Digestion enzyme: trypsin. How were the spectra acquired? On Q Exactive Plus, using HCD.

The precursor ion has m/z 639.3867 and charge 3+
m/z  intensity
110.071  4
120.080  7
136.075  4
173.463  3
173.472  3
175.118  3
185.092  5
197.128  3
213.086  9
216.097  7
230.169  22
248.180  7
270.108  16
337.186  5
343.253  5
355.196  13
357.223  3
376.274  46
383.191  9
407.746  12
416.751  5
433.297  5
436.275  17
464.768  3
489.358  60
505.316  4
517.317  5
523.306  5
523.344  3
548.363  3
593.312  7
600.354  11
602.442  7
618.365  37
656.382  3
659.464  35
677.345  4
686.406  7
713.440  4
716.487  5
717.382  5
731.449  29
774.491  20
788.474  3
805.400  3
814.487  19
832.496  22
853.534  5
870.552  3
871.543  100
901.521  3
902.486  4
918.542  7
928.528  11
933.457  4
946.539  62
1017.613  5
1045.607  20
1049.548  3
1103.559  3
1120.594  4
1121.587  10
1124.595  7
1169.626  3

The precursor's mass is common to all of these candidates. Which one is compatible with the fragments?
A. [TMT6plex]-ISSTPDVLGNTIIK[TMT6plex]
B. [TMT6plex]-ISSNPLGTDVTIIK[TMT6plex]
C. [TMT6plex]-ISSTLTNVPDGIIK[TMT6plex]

(C)

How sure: confident
Identified fragments:
int. PD-CO: 185.092
int. VP: 197.128
int. PD: 213.086
int. TN: 216.097
intact tag: 230.169
int. PDG: 270.108
b1: 343.253
y1: 376.274
int. PDGI: 383.191
y6²⁺: 436.275
y2: 489.358
b3: 517.317
b4-H2O: 600.354
y3: 602.442
b4: 618.365
y4: 659.464
b5-H2O: 713.440
b5: 731.449
y5: 774.491
b6-H2O: 814.487
b6: 832.496
y6-H2O: 853.534
y6: 871.543
a7: 918.542
b7-H2O: 928.528
b7: 946.539
a8: 1017.613
b8: 1045.607